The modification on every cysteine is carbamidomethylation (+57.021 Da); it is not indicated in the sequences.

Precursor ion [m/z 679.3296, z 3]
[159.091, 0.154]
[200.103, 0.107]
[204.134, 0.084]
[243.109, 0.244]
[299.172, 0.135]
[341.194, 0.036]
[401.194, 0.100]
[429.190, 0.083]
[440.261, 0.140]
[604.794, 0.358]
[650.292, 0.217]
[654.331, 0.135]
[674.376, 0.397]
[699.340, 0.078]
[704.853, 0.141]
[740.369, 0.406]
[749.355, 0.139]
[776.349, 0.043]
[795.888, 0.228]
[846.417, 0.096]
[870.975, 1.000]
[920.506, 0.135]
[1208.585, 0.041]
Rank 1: AGNWQATVGPAHFGSDVHGK
Conf.: confident, 99%
Alternatives: n/a
Modified residues: none | Chemical formula: C90H130N28O27 | Calculated monoisotopic mass: 2034.9660 Da | Intensity explained: 54% | Organism: Pseudomonas putida | Residues the ladder does not order: A1-N3, G9-H12, G14-D16, G19-K20
Labelled peaks: W immonium (159.09), int QA (200.10), y2 (204.13), b3 (243.11), y3 (341.19), a4 (401.19), b4 (429.19), y4 (440.26), y12 2+ (604.79), y13 2+ (654.33), y7 (699.34), y14 2+ (704.85), y15 2+ (740.37), y16-NH3 2+ (795.89), y8 (846.42), y12 (1208.59)

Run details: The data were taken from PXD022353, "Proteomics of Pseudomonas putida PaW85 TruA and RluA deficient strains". Taxonomy: Pseudomonas putida KT2440. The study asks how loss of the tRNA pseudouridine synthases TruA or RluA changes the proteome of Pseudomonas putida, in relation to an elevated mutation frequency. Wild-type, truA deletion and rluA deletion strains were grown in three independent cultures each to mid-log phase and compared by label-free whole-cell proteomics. Sample conditions: strain: PaW85 (KT2440 isogenic); material: whole cells; genotype: wild type; medium: M9 glucose + casamino acids; time: mid-log phase. Proteins were cut into peptides with trypsin. The experiment used LTQ Orbitrap XL as its mass spectrometer.